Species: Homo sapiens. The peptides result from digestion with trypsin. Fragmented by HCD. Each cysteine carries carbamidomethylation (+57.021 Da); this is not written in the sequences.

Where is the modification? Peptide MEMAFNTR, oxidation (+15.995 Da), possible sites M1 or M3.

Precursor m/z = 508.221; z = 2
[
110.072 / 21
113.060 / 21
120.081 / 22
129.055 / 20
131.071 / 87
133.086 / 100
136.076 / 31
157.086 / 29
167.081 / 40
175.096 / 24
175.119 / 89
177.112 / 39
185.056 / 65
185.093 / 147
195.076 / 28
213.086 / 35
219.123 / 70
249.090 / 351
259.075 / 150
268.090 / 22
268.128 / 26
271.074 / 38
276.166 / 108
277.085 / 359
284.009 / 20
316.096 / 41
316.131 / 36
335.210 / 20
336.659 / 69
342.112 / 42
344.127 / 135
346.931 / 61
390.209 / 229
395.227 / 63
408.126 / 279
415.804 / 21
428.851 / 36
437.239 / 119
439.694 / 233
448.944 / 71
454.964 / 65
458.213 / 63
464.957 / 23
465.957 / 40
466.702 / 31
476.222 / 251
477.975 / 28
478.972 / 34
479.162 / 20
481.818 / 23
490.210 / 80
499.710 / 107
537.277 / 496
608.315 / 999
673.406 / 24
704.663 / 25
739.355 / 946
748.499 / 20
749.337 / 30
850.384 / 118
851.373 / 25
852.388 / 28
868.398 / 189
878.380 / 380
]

ion(s): b(2)+ at 277.085, y(6)+ at 739.355 and y(7)+ at 868.398 | fits: M1 | does not fit: M3. The modified residue is M1: M[Oxidation]EMAFNTR.

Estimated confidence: very strong, 99%
Ions assigned: 608.315 [y(5)+], 739.355 [y(6)+], 537.277 [y(4)+], 277.085 [b(2)+], 249.090 [a(2)+], 408.126 [b(3)+], 476.222 [prec-CH4SO++], 390.209 [y(3)+], 868.398 [y(7)+], 259.075 [b(2)-H2O+], 344.127 [b(3)-CH4SO+], 850.384 [y(7)-H2O+], 276.166 [y(2)+], 499.710 [prec-NH3++], 175.119 [y(1)+], 213.086 [b(2)-CH4SO+], 851.373 [y(7)-NH3+], 120.081 [imm. F], 479.162 [b(4)+]